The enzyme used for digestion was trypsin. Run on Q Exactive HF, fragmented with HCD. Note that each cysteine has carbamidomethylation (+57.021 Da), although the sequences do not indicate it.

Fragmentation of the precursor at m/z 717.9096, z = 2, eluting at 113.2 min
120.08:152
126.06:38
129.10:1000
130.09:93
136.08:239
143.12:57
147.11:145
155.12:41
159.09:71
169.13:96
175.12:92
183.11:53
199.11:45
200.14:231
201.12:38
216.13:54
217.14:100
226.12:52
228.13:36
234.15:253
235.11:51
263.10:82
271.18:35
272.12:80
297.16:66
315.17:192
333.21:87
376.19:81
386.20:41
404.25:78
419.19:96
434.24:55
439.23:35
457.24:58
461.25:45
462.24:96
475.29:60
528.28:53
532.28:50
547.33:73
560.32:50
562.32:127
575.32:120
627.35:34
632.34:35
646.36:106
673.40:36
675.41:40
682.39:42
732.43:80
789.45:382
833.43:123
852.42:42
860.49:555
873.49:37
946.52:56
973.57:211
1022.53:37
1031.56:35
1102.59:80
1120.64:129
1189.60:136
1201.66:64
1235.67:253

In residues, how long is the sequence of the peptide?
Number of residues: 15.

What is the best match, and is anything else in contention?
- AKDFLAGGISAAVSK | 99%

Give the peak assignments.
147.11 y1 +K; 234.15 y2 +S; 333.21 y3 +V; 404.25 y4 +A; 475.29 y5 +A; 562.32 y6 +S; 675.41 y7 +I; 732.43 y8 +G; 789.45 y9 +G; 860.49 y10 +A; 973.57 y11 +L; 1120.64 y12 +F; 1235.67 y13 +D; 682.39 y14++ +K; 200.14 b2 +AK; 315.17 b3 +D; 462.24 b4 +F; 575.32 b5 +L; 646.36 b6 +A; 873.49 b9 +GGI; 1031.56 b11 +SA; 1102.59 b12 +A; 1201.66 b13 +V; 129.10 y1-H2O; 130.09 y1-NH3; 216.13 y2-H2O; 183.11 b2-NH3; 297.16 b3-H2O; 434.24 a4; 547.33 a5; 201.12 int(IS); 228.13 int(GGI); 235.11 int(DF-CO); 263.10 int(DF); 376.19 int(DFL); 120.08 Imm-F

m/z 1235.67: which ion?
You are looking at y13 at m/z 1235.67, which corresponds to the last 13 residues (DFLAGGISAAVSK), charge 1+.

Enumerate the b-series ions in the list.
b2, b3, b4, b5, b6, b9, b11, b12 and b13.

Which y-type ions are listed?
y1, y2, y3, y4, y5, y6, y7, y8, y9, y10, y11, y12, y13 and y14.